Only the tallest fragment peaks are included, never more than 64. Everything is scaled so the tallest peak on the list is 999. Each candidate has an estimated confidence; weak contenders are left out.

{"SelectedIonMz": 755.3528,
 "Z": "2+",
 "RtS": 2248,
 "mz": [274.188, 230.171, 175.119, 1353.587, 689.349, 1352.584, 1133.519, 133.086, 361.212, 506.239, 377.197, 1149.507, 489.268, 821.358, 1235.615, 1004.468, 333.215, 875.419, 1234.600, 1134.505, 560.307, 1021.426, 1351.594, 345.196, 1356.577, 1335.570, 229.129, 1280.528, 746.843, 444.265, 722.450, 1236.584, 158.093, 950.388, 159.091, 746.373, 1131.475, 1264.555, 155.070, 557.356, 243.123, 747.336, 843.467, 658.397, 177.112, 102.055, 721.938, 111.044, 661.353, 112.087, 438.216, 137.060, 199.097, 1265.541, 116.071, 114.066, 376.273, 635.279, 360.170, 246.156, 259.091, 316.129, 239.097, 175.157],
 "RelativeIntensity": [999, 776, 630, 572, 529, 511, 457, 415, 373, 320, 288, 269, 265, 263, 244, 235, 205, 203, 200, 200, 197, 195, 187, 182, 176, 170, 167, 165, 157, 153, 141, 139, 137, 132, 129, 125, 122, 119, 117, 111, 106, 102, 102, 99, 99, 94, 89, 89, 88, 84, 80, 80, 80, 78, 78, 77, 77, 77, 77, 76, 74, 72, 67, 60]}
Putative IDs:
#1 (+229.16)-MQAEWEEMAR (confidence 99%)
Modifications: a TMT 6/10/11-plex tag on the N-terminus
Molecular formula: C61[13C]4H101N16[15N]O20S2
Theoretical neutral mass: 1508.6955 Da
Precursor mass error: -2.9 ppm
Bonds covered: 9 of 9
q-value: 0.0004
Observed mass: 1508.691 Da
Annotated peaks: 230.17 tag ion, 175.12 y1, 689.35 b4, 1133.52 b7, 361.21 b1, 506.24 y4, 377.20 y3, 1149.51 y9, 489.27 b2, 821.36 y6, 1004.47 b6, 333.22 a1, 875.42 b5, 560.31 b3, 1021.43 y8, 1335.57 b9, 229.13 y2-NH3, 746.84 precursor-NH3++, 158.09 y1-NH3, 950.39 y7, 159.09 Imm-W, 1131.48 y9-H2O, 1264.56 b8, 102.06 Imm-E, 661.35 a4, 112.09 Imm-R-NH3, 635.28 y5, 360.17 y3-NH3, 246.16 y2, 259.09 internal EE, 316.13 internal EW

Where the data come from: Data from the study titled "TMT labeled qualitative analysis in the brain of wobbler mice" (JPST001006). The origin of the sample is Mus musculus. Conditions of this sample: material: brain; tmt mix: wobbler and wild type; fraction: 5. Enzyme used for proteolysis: trypsin. Acquisition instrument: Q Exactive.